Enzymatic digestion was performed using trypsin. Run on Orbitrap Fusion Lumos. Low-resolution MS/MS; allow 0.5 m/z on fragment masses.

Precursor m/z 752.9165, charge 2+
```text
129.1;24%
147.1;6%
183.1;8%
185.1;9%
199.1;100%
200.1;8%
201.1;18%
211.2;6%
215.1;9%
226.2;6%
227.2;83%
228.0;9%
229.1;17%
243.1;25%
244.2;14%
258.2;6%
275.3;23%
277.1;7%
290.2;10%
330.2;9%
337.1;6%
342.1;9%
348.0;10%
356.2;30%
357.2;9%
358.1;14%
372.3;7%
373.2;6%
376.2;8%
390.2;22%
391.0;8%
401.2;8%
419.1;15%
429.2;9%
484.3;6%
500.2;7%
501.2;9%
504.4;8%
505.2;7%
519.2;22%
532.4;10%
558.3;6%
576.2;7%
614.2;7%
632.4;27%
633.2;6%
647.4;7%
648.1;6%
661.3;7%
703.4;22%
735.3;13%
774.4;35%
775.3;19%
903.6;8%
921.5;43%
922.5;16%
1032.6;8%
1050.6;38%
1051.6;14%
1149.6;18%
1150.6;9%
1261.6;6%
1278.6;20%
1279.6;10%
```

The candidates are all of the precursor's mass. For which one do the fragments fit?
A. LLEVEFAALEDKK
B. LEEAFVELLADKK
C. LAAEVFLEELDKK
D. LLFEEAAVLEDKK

LLEVEFAALEDKK, candidate A.

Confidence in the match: very high, 99%
Identified fragments: 129.1: y1-H2O, 147.1: y1, 199.1: a2, 227.2: b2, 258.2: y2-NH3, 275.3: y2, 356.2: b3, 357.2: b3 isotope, 372.3: y3-H2O, 390.2: y3, 391.0: y3 isotope, 501.2: y4-H2O, 519.2: y4, 632.4: y5, 633.2: y5 isotope, 703.4: y6, 774.4: y7, 775.3: y7 isotope, 903.6: y8-H2O, 921.5: y8, 922.5: y8 isotope, 1032.6: y9-H2O, 1050.6: y9, 1051.6: y9 isotope, 1149.6: y10, 1150.6: y10 isotope, 1261.6: y11-NH3, 1278.6: y11, 1279.6: y11 isotope